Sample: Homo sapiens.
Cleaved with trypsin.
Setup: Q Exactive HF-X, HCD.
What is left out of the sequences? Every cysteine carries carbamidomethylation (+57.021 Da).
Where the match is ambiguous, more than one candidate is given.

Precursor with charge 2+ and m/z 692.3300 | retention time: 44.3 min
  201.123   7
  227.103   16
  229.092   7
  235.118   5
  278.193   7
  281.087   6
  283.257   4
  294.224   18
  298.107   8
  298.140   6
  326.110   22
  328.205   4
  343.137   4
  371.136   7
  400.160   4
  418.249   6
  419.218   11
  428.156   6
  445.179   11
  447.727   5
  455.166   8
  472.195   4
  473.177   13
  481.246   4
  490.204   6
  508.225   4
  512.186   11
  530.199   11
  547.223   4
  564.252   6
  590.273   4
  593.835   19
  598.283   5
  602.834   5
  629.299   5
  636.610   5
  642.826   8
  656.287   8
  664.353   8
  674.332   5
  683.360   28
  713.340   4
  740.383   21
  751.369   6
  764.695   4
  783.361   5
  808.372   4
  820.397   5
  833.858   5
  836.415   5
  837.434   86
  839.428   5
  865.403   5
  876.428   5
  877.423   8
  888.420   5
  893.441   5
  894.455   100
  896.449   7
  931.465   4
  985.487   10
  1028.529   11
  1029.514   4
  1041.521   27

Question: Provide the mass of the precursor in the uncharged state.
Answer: 1382.645 Da, where the mass equals 2 times (m/z − 1.00728).

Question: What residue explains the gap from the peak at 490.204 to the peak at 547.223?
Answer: The spacing comes out at 57.019. That corresponds to glycine (G), residue mass 57.021.

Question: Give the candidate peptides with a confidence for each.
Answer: GGGGNFGPGPGSNFR(+6)
Confidence in the match: secure

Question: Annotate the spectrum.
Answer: 229.092 -> b4; 326.110 -> b5-NH3; 328.205 -> y2; 343.137 -> b5; 419.218 -> y8++; 447.727 -> y9++; 472.195 -> b6-H2O; 473.177 -> b6-NH3; 490.204 -> b6; 530.199 -> b7-NH3; 547.223 -> b7; 598.283 -> y12-NH3++; 683.360 -> y6; 740.383 -> y7; 820.397 -> y8-NH3; 837.434 -> y8; 876.428 -> y9-H2O; 877.423 -> y9-NH3; 894.455 -> y9; 1041.521 -> y10

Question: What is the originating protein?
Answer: Heterogeneous nuclear ribonucleoproteins A2/B1 (HNRNPA2B1, P22626), residues 214 to 228.